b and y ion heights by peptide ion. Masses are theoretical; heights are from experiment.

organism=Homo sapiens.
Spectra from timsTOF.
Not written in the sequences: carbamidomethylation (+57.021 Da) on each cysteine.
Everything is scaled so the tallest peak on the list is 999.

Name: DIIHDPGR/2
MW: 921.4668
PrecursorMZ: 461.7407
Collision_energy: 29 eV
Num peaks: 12
229.118 29 b2
232.140 21 y2
329.193 999 y3
342.202 13 b3
444.220 236 y4
479.261 48 b4
581.279 525 y5
594.288 108 b5
691.341 6 b6
694.363 238 y6
748.362 4 b7
807.447 12 y7

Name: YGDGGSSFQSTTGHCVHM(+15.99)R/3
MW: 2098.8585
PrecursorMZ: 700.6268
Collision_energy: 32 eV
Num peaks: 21
336.119 414 b3
393.140 445 b4
450.162 597 b5
459.213 585 y3
507.224 664 y8++
557.748 749 y9++
601.264 414 y10++
665.293 560 y11++
691.784 524 b14++
718.312 420 y5
738.827 530 y12++
782.343 676 y13++
825.859 481 y14++
854.370 999 y15++
855.371 353 y6
882.881 305 y16++
940.394 396 y17++
968.905 896 y18++
1013.440 713 y8
1114.488 183 y9
1201.520 274 y10

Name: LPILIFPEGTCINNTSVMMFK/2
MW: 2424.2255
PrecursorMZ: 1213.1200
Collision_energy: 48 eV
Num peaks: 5
425.222 215 y3
550.396 548 b5
556.262 640 y4
697.465 999 b6
923.560 516 b8

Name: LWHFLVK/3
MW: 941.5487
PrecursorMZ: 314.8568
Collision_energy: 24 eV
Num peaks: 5
359.265 719 y3
437.230 866 b3
506.334 626 y4
584.298 493 b4
643.393 999 y5

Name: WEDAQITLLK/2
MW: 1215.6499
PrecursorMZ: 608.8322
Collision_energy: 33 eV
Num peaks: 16
260.197 58 y2
316.129 66 b2
373.281 97 y3
431.156 74 b3
474.329 399 y4
502.193 127 b4
587.413 289 y5
630.252 81 b5
715.471 181 y6
743.336 83 b6
786.508 253 y7
844.384 112 b7
901.535 999 y8
957.468 90 b8
1030.578 389 y9
1070.552 80 b9